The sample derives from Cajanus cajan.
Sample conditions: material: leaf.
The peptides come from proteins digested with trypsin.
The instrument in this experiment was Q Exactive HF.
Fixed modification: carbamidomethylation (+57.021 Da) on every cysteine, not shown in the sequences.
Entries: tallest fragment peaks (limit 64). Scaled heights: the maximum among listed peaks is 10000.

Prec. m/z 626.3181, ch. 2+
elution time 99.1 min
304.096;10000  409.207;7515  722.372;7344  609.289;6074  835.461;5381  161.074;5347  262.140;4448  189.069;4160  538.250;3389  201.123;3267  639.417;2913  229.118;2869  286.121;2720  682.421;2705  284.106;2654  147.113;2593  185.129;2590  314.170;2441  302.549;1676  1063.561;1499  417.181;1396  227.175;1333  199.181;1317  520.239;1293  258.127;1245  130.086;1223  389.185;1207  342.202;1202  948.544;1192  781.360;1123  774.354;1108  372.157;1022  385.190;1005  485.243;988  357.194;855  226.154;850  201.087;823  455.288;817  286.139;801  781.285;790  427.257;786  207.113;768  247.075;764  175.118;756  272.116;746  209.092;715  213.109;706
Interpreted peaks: b_3 304.096, y_3 409.207, y_6 722.372, y_5 609.289, y_7 835.461, a_2 161.074, y_2 262.140, b_2 189.069, y_4 538.250, int DL-CO 201.123, int DL 229.118, y_1 147.113, int LA 185.129, int LAE 314.170, y_9 1063.561, b_4 417.181, int LL 227.175, int LL-CO 199.181, y_4-H2O 520.239, y_1-NH3 130.086, a_4 389.185, int DLL 342.202, y_8 948.544, int AE 201.087, int DLLL 455.288, int LLAE 427.257, int MD 247.075
Possible sequences: {"GMDLLLAEFDK": "99%"}
Formula: C56H90N12O18S | Intensity explained: 76% | From protein: ATP synthase 24 kDa subunit, mitochondrial (KK1_023912, A0A151TKJ5) | Protein positions: 164-174 | Order taken from the database: G1-M2